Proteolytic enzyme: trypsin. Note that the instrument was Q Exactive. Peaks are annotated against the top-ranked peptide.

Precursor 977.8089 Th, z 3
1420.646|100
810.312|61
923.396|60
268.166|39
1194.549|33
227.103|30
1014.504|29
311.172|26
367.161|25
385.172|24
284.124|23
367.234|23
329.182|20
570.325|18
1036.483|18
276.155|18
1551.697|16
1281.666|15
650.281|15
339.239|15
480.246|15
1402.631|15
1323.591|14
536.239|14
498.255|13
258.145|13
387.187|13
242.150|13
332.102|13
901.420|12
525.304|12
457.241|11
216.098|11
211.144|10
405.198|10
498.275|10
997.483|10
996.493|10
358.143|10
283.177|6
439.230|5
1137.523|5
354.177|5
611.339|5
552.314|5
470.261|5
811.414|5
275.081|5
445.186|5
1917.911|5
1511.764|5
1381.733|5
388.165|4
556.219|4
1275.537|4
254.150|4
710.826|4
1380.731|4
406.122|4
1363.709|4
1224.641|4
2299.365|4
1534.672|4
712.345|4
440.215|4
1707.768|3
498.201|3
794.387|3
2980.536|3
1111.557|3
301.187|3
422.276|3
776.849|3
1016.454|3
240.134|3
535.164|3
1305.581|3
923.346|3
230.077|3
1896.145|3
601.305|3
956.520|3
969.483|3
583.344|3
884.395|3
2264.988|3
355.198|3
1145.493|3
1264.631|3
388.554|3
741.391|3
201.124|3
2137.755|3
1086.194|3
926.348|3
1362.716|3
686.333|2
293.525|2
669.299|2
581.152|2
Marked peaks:
201.124	int SL
211.144	int LP
216.098	b3
227.103	int PE
242.150	int LQ
258.145	y2-H2O
268.166	int PIG
275.081	int NC[Carbamidomethyl]
276.155	y2
284.124	int PEG
301.187	a4
311.172	b4-H2O
329.182	b4
332.102	int GNC[Carbamidomethyl]
358.143	int MPE
367.234	int PIGV
385.172	int PEGT
387.187	y3-H2O
388.165	int NC[Carbamidomethyl]L
405.198	y3
406.122	int C[Carbamidomethyl]NM
439.230	b5-H2O
440.215	b5-NH3
445.186	int IGNC[Carbamidomethyl]
457.241	b5
498.255	int PEGTI
498.275	int PIGVM
535.164	int C[Carbamidomethyl]NME
536.239	y4
552.314	b6-H2O
570.325	b6
611.339	int PEGTII
650.281	y5
710.826	y12^2
741.391	b8
810.312	y6
884.395	b9-NH3
901.420	b9
923.396	y7
996.493	b10-H2O
997.483	b10-NH3
1014.504	b10
1036.483	y8
1111.557	b11
1137.523	y9
1194.549	y10
1224.641	b12
1264.631	b13-NH3
1281.666	b13
1305.581	y11-H2O
1323.591	y11
1362.716	b14-H2O
1363.709	b14-NH3
1380.731	b14
1381.733	b14 M+1
1402.631	y12-H2O
1420.646	y12
1511.764	b15
1534.672	y13-NH3
1551.697	y13
1707.768	y15
1917.911	y17
Rank 1: GASLQIGNC[Carbamidomethyl]LPIGVMPEGTIIC[Carbamidomethyl]NMEEK
ID confidence: 0.99
PTMs: carbamidomethylation on C9 and carbamidomethylation on C22
Elemental formula: C123H207N33O41S4
Mass error: +1.3 ppm
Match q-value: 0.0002
Neutral mass: 2930.405 Da